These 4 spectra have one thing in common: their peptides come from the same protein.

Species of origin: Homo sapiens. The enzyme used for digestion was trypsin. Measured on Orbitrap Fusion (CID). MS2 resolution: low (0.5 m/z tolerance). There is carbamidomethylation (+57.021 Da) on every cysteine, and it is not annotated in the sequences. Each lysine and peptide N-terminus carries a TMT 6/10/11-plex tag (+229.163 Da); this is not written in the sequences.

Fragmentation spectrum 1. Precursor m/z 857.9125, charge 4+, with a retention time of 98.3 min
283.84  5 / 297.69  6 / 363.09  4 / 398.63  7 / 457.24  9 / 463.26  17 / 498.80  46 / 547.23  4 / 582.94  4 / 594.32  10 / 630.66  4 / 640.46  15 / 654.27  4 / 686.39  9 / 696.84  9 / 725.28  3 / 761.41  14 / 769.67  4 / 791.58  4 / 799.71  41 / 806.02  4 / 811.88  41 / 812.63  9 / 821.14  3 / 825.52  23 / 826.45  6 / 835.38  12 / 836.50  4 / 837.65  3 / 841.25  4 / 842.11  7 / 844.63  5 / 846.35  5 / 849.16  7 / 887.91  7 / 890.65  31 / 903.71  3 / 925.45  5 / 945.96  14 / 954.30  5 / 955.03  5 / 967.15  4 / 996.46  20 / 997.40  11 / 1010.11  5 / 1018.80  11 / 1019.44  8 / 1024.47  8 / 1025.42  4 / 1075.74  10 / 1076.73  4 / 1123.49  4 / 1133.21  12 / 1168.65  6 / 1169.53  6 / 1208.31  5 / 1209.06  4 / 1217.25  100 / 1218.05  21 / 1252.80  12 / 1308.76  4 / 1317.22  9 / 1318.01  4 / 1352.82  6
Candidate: NLHMAEAPADLEQPTSSFHVGTCFANAQR
Confidence in the match: 99%
Assignments: 297.69 = b(3)^2, 457.24 = b(2), 463.26 = b(6)^2, 498.80 = b(7)^2, 547.23 = b(8)^2, 582.94 = b(9)^2, 594.32 = b(3), 640.46 = b(10)^2, 696.84 = b(11)^2, 725.28 = b(4), 761.41 = b(12)^2, 791.58 = y(14)^2, 811.88 = y(22)^3, 825.52 = b(13)^2, 835.38 = y(23)^3, 842.11 = y(15)^2, 890.65 = y(16)^2, 925.45 = b(6), 996.46 = b(7), 997.40 = b(7) 13C, 1018.80 = y(18)^2, 1024.47 = y(9), 1025.42 = y(9) 13C, 1075.74 = y(19)^2, 1123.49 = y(10), 1133.21 = y(20)^2, 1168.65 = y(21)^2, 1217.25 = y(22)^2, 1252.80 = y(23)^2, 1317.22 = y(24)^2, 1352.82 = y(25)^2

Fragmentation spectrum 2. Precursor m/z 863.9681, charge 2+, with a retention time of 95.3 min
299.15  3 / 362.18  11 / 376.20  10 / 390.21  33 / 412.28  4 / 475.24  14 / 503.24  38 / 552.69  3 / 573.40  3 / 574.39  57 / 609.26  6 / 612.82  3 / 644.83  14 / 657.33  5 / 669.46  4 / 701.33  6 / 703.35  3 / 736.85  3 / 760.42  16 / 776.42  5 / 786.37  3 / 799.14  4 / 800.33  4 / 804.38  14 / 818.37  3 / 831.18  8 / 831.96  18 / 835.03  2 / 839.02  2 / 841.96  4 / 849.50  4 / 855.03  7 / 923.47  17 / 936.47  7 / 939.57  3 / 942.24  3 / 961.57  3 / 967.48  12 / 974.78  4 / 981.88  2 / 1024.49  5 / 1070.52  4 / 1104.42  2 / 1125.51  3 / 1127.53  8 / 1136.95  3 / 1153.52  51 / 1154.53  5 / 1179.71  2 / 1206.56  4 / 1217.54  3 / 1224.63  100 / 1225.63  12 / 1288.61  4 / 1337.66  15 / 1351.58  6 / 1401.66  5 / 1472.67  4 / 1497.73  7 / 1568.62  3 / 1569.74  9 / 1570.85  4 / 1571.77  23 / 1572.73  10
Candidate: CLPGFYGEPTK
Confidence in the match: 99%
Assignments: 362.18 = a(1), 376.20 = y(1), 390.21 = b(1), 475.24 = a(2), 503.24 = b(2), 574.39 = y(3), 612.82 = y(9)^2, 657.33 = b(4), 669.46 = y(10)^2, 703.35 = y(4), 760.42 = y(5), 776.42 = a(5), 786.37 = b(5)-H2O, 804.38 = b(5), 855.03 = precursor-H2O^2, 923.47 = y(6), 967.48 = b(6), 1024.49 = b(7), 1070.52 = y(7), 1125.51 = a(8), 1127.53 = y(8), 1153.52 = b(8), 1154.53 = b(8) 13C, 1206.56 = y(9)-H2O, 1224.63 = y(9), 1225.63 = y(9) 13C, 1337.66 = y(10), 1351.58 = b(10)

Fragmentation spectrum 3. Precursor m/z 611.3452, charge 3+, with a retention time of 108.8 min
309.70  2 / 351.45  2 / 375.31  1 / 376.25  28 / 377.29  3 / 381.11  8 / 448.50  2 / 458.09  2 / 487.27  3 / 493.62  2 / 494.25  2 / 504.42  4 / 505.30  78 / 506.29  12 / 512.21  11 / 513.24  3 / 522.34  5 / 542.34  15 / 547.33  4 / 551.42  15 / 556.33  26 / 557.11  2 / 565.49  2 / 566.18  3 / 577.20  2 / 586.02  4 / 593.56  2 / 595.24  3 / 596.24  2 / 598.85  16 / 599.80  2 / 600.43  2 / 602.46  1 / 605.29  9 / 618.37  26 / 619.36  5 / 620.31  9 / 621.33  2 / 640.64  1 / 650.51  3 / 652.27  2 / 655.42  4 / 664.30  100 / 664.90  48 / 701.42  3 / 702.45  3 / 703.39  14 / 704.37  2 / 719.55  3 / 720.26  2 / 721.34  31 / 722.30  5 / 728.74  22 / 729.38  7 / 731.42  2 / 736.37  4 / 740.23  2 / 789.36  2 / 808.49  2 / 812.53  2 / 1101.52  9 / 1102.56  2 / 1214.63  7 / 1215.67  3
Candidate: GTTMTPPADLIEK
Confidence in the match: 99%
Assignments: 309.70 = y(3)^2, 376.25 = y(1), 377.29 = y(1) 13C, 487.27 = y(2)-H2O, 505.30 = y(2), 506.29 = y(2) 13C, 542.34 = b(9)-H2O^2, 547.33 = y(8)-H2O^2, 551.42 = b(9)^2, 556.33 = y(8)^2, 598.85 = b(10)-H2O^2, 600.43 = y(3)-H2O, 605.29 = precursor-H2O^3, 618.37 = y(3), 619.36 = y(3) 13C, 620.31 = b(4), 621.33 = b(4) 13C, 655.42 = b(11)-H2O^2, 664.30 = b(11)^2, 703.39 = b(5)-H2O, 704.37 = b(5)-H2O 13C, 721.34 = b(5), 722.30 = b(5) 13C, 728.74 = b(12)^2, 731.42 = y(4), 1101.52 = b(9), 1102.56 = b(9) 13C, 1214.63 = b(10), 1215.67 = b(10) 13C

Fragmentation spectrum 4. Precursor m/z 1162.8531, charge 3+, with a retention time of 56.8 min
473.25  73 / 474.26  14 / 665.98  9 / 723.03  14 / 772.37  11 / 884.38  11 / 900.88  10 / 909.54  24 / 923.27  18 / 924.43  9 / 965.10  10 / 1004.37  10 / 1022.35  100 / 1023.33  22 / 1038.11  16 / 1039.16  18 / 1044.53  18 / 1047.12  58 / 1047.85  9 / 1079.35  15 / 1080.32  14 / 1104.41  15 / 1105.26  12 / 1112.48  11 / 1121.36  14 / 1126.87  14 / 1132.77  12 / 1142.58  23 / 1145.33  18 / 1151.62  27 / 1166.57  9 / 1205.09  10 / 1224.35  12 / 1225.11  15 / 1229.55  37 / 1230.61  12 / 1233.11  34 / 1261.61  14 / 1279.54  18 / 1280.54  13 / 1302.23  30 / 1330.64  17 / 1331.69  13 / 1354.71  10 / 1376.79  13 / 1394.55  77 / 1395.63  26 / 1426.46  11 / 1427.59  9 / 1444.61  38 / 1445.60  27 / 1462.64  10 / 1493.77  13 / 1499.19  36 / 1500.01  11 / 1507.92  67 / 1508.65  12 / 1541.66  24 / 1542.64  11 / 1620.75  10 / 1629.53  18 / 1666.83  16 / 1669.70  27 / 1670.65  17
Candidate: ACNCSTVGSLDFQCNVNTGQCNCHPK
Confidence in the match: 99%
Assignments: 473.25 = y(2), 474.26 = y(2) 13C, 665.98 = y(9)^2, 772.37 = y(11)^2, 884.38 = y(5), 909.54 = y(13)^2, 923.27 = b(6), 924.43 = b(6) 13C, 1004.37 = b(7)-H2O, 1022.35 = b(7) or b(16)^2, 1044.53 = y(6), 1047.12 = y(15)^2, 1079.35 = b(8), 1104.41 = y(16)^2, 1166.57 = b(9), 1229.55 = y(8), 1230.61 = y(8) 13C, 1233.11 = y(19)^2, 1261.61 = b(10)-H2O, 1279.54 = b(10), 1280.54 = b(10) 13C, 1302.23 = b(21)^2, 1330.64 = y(9), 1331.69 = y(9) 13C, 1376.79 = y(22)^2, 1394.55 = b(11), 1395.63 = b(11) 13C, 1444.61 = y(10), 1445.60 = y(10) 13C, 1507.92 = b(24)^2, 1541.66 = b(12), 1542.64 = b(12) 13C, 1669.70 = b(13), 1670.65 = b(13) 13C

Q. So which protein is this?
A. Laminin subunit alpha-2 (LAMA2, P24043).